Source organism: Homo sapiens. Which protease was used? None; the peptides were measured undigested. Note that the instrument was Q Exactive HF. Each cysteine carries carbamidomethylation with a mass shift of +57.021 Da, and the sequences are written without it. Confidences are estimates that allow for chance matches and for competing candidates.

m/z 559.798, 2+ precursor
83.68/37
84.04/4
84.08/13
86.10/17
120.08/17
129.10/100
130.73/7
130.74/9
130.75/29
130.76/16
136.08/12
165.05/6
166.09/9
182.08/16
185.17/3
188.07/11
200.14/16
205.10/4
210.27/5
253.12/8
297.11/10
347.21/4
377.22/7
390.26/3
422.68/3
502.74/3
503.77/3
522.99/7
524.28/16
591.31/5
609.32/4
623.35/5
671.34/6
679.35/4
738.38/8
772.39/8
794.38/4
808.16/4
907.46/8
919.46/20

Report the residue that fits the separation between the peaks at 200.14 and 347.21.
The spacing comes out at 147.07. That corresponds to phenylalanine (F), residue mass 147.07.

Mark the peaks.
{"182.08": "y1 +Y", "609.32": "y5", "772.39": "y6 +Y", "919.46": "y7 +F", "200.14": "b2 +KA", "347.21": "b3 +F", "591.31": "y5-H2O", "84.08": "immonium K-NH3", "86.10": "immonium L/I", "120.08": "immonium F", "136.08": "immonium Y"}

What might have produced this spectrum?
KAFYDAIKY, probability 0.98

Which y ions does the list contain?
y1, y5, y6 and y7.

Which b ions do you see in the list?
b2 and b3.

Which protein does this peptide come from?
Gamma-aminobutyric acid type B receptor subunit 2 (GABBR2, O75899), residues 115 to 123.

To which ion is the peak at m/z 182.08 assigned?
m/z 182.08 is assigned as y1, that is, the last residue (Y), charge 1+.